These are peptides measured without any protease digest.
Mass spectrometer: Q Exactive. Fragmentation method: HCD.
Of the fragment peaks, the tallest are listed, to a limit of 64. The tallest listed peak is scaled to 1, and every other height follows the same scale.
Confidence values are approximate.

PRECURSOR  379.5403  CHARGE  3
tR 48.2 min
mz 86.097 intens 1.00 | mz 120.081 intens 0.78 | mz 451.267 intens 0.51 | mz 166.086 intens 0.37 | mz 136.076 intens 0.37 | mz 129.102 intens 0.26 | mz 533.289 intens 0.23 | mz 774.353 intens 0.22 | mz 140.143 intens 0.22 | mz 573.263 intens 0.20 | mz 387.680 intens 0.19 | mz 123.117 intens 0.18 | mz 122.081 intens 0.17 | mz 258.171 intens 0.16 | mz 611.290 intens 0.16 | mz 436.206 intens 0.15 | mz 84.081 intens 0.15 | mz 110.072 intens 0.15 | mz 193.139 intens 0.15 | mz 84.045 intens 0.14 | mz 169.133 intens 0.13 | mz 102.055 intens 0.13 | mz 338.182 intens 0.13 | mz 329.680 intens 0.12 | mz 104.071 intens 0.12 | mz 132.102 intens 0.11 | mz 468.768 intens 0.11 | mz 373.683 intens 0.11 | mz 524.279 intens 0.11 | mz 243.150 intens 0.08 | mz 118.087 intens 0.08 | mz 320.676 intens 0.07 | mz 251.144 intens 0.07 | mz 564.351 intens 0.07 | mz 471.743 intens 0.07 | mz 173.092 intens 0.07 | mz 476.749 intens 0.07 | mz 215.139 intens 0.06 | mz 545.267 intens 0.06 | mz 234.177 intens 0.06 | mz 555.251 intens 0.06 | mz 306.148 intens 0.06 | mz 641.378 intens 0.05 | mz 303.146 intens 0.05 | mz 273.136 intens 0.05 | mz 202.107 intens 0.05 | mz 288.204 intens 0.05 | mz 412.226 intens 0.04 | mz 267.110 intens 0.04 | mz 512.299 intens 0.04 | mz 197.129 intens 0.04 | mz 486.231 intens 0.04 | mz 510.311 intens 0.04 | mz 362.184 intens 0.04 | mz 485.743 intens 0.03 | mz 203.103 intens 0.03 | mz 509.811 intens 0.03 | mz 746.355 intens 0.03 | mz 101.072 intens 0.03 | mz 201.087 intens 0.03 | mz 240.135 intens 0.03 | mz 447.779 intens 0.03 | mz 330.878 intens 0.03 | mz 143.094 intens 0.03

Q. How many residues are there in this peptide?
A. Number of residues: 9.

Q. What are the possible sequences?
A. AERESIYRL, 85%; alternatively AERESLYRL, 15%

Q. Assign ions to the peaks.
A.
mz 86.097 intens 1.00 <imm. L/I> | mz 120.081 intens 0.78 <?> | mz 451.267 intens 0.51 <y3+> | mz 166.086 intens 0.37 <?> | mz 136.076 intens 0.37 <imm. Y> | mz 129.102 intens 0.26 <?> | mz 533.289 intens 0.23 <y8++> | mz 774.353 intens 0.22 <?> | mz 140.143 intens 0.22 <?> | mz 573.263 intens 0.20 <b5+> | mz 387.680 intens 0.19 <?> | mz 123.117 intens 0.18 <?> | mz 122.081 intens 0.17 <?> | mz 258.171 intens 0.16 <?> | mz 611.290 intens 0.16 <?> | mz 436.206 intens 0.15 <?> | mz 84.081 intens 0.15 <?> | mz 110.072 intens 0.15 <?> | mz 193.139 intens 0.15 <?> | mz 84.045 intens 0.14 <imm. E-H2O> | mz 169.133 intens 0.13 <?> | mz 102.055 intens 0.13 <imm. E> | mz 338.182 intens 0.13 <?> | mz 329.680 intens 0.12 <?> | mz 104.071 intens 0.12 <?> | mz 132.102 intens 0.11 <y1+> | mz 468.768 intens 0.11 <y7++> | mz 373.683 intens 0.11 <?> | mz 524.279 intens 0.11 <y8-H2O++> | mz 243.150 intens 0.08 <?> | mz 118.087 intens 0.08 <?> | mz 320.676 intens 0.07 <?> | mz 251.144 intens 0.07 <?> | mz 564.351 intens 0.07 <y4+> | mz 471.743 intens 0.07 <?> | mz 173.092 intens 0.07 <a2+> | mz 476.749 intens 0.07 <?> | mz 215.139 intens 0.06 <?> | mz 545.267 intens 0.06 <a5+> | mz 234.177 intens 0.06 <?> | mz 555.251 intens 0.06 <b5-H2O+> | mz 306.148 intens 0.06 <?> | mz 641.378 intens 0.05 <?> | mz 303.146 intens 0.05 <?> | mz 273.136 intens 0.05 <?> | mz 202.107 intens 0.05 <?> | mz 288.204 intens 0.05 <y2+> | mz 412.226 intens 0.04 <?> | mz 267.110 intens 0.04 <?> | mz 512.299 intens 0.04 <?> | mz 197.129 intens 0.04 <?> | mz 486.231 intens 0.04 <b4+> | mz 510.311 intens 0.04 <?> | mz 362.184 intens 0.04 <?> | mz 485.743 intens 0.03 <?> | mz 203.103 intens 0.03 <?> | mz 509.811 intens 0.03 <?> | mz 746.355 intens 0.03 <?> | mz 101.072 intens 0.03 <?> | mz 201.087 intens 0.03 <b2+> | mz 240.135 intens 0.03 <?> | mz 447.779 intens 0.03 <?> | mz 330.878 intens 0.03 <?> | mz 143.094 intens 0.03 <?>

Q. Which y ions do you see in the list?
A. y1, y2, y3, y4, y7 and y8.

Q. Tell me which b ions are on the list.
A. b2, b4 and b5.

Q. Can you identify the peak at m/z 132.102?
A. Peak at m/z 132.102, assigned y1+: the last residue (L), charge 1+.

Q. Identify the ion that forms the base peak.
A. The ion imm. L/I gives the peak at m/z 86.097; it corresponds to the immonium ion of leucine or isoleucine.